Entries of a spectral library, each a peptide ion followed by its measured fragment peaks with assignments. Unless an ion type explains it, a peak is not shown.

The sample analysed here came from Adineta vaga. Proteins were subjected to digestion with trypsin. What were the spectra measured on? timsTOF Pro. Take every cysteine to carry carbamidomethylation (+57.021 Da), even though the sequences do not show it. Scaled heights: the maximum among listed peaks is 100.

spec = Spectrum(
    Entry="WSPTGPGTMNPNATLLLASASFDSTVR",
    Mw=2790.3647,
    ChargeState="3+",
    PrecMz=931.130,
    ms2=[(246.127, 22.4, "a2+"), (462.264, 12.8, "y4+"), (472.220, 18.3, "b4+"), (511.253, 9.1, "int(PTGPGT)"), (577.296, 24.2, "y5+"), (633.836, 13.7, "y12++"), (724.364, 38.6, "y6+"), (784.365, 13.8, "b8+"), (811.393, 100.0, "y7+"), (882.433, 47.9, "y8+"), (915.393, 13.5, "b9+"), (969.462, 90.1, "y9+"), (1022.485, 10.9, "y10-H2O+"), (1029.447, 15.8, "b10+"), (1040.503, 53.0, "y10+"), (1041.501, 58.2, "y10+ isotope"), (1153.580, 27.8, "y11+"), (1266.674, 18.1, "y12+")]
)
Chance of being right: 99%

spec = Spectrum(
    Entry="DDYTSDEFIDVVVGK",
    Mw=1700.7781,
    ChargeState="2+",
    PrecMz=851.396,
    ms2=[(303.202, 43.0, "y3+"), (394.124, 49.4, "b3+"), (402.276, 56.8, "y4+"), (475.255, 26.7, "int(FIDV)"), (477.166, 41.0, "b4-H2O+"), (495.174, 100.0, "b4+"), (501.338, 29.2, "y5+"), (564.194, 16.4, "b5-H2O+"), (582.206, 17.8, "b5+"), (616.365, 80.2, "y6+"), (654.832, 21.7, "y12++"), (729.452, 99.3, "y7+"), (826.280, 39.4, "b7+"), (842.387, 78.6, "precursor-H2O++"), (876.524, 60.4, "y8+"), (955.344, 18.9, "b8-H2O+"), (1005.572, 40.6, "y9+"), (1120.594, 29.2, "y10+"), (1207.620, 72.0, "y11+"), (1290.650, 18.0, "y12-H2O+"), (1308.674, 47.3, "y12+")]
)
Chance of being right: 99%